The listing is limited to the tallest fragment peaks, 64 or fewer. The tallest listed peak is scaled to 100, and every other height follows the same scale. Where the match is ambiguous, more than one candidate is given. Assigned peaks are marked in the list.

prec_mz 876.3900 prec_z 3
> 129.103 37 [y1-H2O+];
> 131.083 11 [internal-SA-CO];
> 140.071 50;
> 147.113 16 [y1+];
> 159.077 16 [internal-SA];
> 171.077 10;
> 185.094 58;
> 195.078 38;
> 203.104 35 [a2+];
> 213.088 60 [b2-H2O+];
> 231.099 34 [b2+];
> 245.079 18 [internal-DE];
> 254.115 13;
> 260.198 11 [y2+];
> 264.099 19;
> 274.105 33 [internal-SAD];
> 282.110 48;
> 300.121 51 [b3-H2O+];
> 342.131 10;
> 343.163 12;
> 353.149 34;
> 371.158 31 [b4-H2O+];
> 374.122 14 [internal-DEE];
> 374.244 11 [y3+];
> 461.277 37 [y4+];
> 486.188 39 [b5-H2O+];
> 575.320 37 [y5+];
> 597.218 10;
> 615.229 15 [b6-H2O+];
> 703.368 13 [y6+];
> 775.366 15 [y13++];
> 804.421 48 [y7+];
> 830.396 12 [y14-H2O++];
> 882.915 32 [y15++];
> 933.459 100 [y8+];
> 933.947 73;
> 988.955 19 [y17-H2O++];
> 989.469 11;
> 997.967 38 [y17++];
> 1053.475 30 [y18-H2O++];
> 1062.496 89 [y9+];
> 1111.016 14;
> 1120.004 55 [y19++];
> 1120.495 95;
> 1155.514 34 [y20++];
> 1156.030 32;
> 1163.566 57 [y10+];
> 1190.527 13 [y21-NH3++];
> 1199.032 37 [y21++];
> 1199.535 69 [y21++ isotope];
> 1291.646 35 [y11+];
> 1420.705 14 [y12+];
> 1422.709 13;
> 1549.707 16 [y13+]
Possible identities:
1) ETSADEETSQEEKTEETQNSNLK	secure
Mods: none; Elemental formula: C103H167N29O51; Theoretical neutral mass: 2626.1366 Da; Error: +4.4 ppm; Share of listed intensity explained: 69%; Source protein: RRM domain-containing protein (AXX17_At2g31980, A0A178W0G5)

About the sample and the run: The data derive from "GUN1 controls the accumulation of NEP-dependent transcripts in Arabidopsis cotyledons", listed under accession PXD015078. Sample from Arabidopsis thaliana. Sample conditions: strain: Col-0; genotype: wild type; material: seedlings (cotyledons); treatment: none (no lincomycin); time: 6 days after sowing; extract: soluble protein fraction. Digestion was done with trypsin. Instrument for these spectra: Q Exactive.